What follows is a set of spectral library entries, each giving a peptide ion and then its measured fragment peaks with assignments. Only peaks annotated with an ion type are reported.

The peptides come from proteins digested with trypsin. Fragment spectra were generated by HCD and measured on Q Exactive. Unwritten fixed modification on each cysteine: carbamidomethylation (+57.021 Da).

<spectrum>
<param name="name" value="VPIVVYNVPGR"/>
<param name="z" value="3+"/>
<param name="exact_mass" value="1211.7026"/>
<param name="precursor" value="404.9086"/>
<peak_mz>329.193 175.119 136.076 409.281 310.213 197.129 211.144 232.141 183.149 508.351 312.165 158.093 381.287 169.134 542.307 155.081 165.100 215.115 480.354 428.262 278.114 213.160 185.166 311.183 686.391 671.412 127.087 572.349</peak_mz>
<y>100 62 48 39 38 21 17 17 17 14 14 12 11 8 7 7 7 6 6 6 6 5 4 4 4 4 3 3</y>
<label>"y3" "y1" "immonium Y" "b4" "b3" "b2" "internal-PI" "y2" "internal-PI-CO" "b5" "y3-NH3" "y1-NH3" "a4" "a2" "y5" "internal-PG" "y3²⁺" "y2-NH3" "a5" "y4" "internal-YN" "internal-IV" "internal-IV-CO" "y3-H2O" "internal-PIVVYN" "b6" "internal-PG-CO" "internal-PIVVY"</label>
</spectrum>
Match probability: 99%

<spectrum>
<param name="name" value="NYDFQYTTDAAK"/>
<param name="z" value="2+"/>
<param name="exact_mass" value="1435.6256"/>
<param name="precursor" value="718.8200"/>
<peak_mz>250.119 136.076 278.113 261.087 769.373 606.312 120.081 1159.524 393.140 289.187 1044.502 505.264 129.102 147.113 404.214 880.409 218.150 897.433 235.108 376.113 130.086 276.134 247.108 391.161 265.118 288.120 879.423 279.097 263.103</peak_mz>
<y>100 90 44 36 36 31 31 30 28 22 22 18 18 17 15 14 13 13 12 11 11 9 8 8 6 5 5 5 5</y>
<label>"a2" "immonium Y" "b2" "b2-NH3" "y7" "y6" "immonium F" "y10" "b3" "y3" "y9" "y5" "y1-H2O" "y1" "y4" "y8-NH3" "y2" "y8" "internal-DF-CO" "b3-NH3" "y1-NH3" "internal-FQ" "internal-YT-H2O" "internal-DFQ" "internal-YT" "internal-TDA" "y8-H2O" "internal-YD" "internal-DF"</label>
</spectrum>
Match probability: 99%